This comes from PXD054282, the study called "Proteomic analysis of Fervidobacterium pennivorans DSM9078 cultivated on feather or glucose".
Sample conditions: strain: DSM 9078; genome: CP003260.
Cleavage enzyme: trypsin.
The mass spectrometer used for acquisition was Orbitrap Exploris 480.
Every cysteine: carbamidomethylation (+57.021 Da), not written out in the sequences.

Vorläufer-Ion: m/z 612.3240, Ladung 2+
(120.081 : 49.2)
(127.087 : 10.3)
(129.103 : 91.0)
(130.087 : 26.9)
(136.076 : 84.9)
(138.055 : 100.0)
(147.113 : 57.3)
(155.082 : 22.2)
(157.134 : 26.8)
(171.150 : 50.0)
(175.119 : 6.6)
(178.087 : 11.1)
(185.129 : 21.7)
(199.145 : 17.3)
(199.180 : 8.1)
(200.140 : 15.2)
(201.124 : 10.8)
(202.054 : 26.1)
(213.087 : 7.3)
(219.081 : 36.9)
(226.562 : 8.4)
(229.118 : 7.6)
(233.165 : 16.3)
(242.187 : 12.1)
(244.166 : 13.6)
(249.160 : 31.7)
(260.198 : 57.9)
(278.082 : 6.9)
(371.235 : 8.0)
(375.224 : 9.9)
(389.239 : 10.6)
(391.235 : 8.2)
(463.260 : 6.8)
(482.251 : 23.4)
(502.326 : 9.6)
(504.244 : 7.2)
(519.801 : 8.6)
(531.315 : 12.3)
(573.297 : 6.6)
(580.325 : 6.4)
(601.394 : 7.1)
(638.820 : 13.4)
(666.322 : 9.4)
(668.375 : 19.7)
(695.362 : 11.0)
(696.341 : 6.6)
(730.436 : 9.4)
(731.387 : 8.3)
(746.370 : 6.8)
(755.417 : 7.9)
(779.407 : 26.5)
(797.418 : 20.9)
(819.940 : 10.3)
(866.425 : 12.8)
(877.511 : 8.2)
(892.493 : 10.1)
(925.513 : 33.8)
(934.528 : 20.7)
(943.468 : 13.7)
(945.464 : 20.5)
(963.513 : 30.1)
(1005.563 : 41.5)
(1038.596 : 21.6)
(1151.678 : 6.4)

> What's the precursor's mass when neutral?
The m/z less the proton mass (1.00728), all multiplied by 2, is 1222.633 Da.

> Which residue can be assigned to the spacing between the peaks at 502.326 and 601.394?
Gap of 99.068 observed, consistent with residue mass 99.068 for valine (V).

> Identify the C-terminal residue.
The residue is lysine (K).

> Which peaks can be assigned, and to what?
120.081 imm. F, 129.103 y1-H2O, 130.087 y1-NH3, 147.113 y1, 155.082 b2-CH4SO, 219.081 b2, 242.187 y2-H2O, 260.198 y2, 389.239 y3, 502.326 y4, 580.325 precursor-CH4SO 2+, 601.394 y5, 730.436 y6, 877.511 y7, 934.528 y8, 1005.563 y9

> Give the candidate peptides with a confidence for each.
AM[Oxidation]AGFEVIELK (90%)